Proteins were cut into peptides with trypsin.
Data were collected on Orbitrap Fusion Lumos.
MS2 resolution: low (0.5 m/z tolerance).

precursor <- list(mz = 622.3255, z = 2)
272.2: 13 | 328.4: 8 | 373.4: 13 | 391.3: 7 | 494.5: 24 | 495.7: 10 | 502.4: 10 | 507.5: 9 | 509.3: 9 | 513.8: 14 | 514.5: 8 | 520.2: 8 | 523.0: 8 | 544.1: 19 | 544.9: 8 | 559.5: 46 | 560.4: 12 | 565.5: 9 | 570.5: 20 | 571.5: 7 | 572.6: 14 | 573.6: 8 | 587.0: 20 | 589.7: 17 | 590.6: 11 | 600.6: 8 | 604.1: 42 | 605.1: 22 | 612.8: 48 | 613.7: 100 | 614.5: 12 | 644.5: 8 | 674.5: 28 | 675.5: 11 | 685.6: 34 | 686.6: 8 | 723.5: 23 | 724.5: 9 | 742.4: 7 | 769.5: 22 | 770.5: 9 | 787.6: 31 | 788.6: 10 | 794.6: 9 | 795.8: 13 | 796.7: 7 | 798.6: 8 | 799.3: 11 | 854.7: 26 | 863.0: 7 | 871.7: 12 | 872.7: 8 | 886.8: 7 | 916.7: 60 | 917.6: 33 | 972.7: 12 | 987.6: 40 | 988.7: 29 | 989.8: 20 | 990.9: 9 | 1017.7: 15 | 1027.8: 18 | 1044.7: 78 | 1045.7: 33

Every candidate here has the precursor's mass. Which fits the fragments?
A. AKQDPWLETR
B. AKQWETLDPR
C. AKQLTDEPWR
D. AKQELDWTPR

It's D: AKQELDWTPR. Totals of matched b and y ions: 5 for A, 8 for B, 5 for C and 14 for D.

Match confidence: confident
What each peak is: 272.2 is y2 +PR, 373.4 is y3 +T, 559.5 is y4 +W, 674.5 is y5 +D, 787.6 is y6 +L, 916.7 is y7 +E, 1044.7 is y8 +Q, 523.0 is y8(2+), 587.0 is y9(2+) +K, 328.4 is b3 +AKQ, 570.5 is b5 +EL, 685.6 is b6 +D, 871.7 is b7 +W, 972.7 is b8 +T, 769.5 is y6-H2O, 613.7 is parent-H2O(2+), 560.4 is y4 M+1, 571.5 is b5 M+1, 675.5 is y5 M+1, 686.6 is b6 M+1, 788.6 is y6 M+1, 872.7 is b7 M+1, 917.6 is y7 M+1, 1045.7 is y8 M+1